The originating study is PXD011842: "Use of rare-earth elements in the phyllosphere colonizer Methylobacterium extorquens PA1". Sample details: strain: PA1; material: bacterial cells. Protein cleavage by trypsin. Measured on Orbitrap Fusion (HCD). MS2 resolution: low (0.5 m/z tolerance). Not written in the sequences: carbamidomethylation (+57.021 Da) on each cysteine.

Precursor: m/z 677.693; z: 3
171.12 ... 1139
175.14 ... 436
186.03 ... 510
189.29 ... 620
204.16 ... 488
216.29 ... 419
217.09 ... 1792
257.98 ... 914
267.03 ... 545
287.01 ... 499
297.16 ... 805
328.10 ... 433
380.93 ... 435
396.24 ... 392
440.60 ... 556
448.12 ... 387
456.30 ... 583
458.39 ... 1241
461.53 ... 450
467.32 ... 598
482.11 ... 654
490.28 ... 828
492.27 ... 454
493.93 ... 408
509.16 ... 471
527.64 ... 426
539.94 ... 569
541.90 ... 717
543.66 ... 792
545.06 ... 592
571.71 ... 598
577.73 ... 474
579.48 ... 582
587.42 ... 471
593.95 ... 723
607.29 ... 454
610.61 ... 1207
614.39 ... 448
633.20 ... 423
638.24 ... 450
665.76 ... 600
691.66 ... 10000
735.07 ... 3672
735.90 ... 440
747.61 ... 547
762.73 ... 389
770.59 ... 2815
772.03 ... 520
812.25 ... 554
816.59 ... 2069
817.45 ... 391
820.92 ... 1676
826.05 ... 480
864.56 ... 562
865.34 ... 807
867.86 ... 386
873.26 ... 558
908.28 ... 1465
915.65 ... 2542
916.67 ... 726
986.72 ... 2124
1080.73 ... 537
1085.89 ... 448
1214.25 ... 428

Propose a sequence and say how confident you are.
TDSSTASPAQVAPAHPKPLR (0.99)

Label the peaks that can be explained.
- y1, 175.14
- y5, 610.61
- y8, 915.65
- y8++, 458.39
- y9, 986.72
- y10, 1085.89
- y10++, 543.66
- y13++, 691.66
- y14++, 735.07
- y15++, 770.59
- y16++, 820.92
- y17++, 864.56
- y18++, 908.28
- b2, 217.09
- b5, 492.27
- y8 M+1, 916.67

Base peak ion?
m/z 691.66 = y13++; the last 13 residues (PAQVAPAHPKPLR), charge 2+.